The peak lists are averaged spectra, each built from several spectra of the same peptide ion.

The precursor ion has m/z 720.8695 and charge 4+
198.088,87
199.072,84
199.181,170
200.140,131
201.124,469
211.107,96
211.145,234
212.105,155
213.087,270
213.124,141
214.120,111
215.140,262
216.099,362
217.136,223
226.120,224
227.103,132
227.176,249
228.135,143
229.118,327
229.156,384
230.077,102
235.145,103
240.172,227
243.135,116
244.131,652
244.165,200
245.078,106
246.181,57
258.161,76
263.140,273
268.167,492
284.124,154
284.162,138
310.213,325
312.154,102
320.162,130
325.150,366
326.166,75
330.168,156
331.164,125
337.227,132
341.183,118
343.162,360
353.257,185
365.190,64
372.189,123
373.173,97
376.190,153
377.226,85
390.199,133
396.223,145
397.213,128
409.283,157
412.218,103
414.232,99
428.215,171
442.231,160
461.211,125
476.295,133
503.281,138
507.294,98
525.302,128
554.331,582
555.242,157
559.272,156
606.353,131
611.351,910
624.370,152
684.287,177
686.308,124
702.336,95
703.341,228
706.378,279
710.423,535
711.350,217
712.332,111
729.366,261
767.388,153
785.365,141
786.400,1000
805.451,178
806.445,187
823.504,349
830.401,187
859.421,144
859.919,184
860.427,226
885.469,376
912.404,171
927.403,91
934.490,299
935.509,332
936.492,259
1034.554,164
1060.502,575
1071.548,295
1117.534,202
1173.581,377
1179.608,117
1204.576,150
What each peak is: 390.199 y3 +QDK, 503.281 y4 +I, 729.366 y6 +PE, 365.190 y6++, 786.400 y7 +G, 885.469 y8 +V, 1071.548 y9 +W, 216.099 b2 +SQ, 412.218 b4 +PV, 525.302 b5 +L, 624.370 b6 +V, 1034.554 b10, 244.131 y2-H2O, 372.189 y3-H2O, 373.173 y3-NH3, 243.135 y4-H2O++, 198.088 b2-H2O, 199.072 b2-NH3, 507.294 b5-H2O, 606.353 b6-H2O, 284.124 internal-GPE, 310.213 internal-PVL, 397.213 internal-GPEI, 409.283 internal-PVLV
Candidate: SQPVLVQPGQTGAMNSTLWVGPEIQDK (high)
Modified residues: none
Calculated monoisotopic mass: 2879.4487 Da
Bonds covered: 11 of 26
Order not shown by the fragments: S1-Q2, P3-V4, Q7-Q10, T11-L18, P22-E23, Q25-K27

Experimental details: The sample is from Escherichia coli. The method of fragmentation was HCD.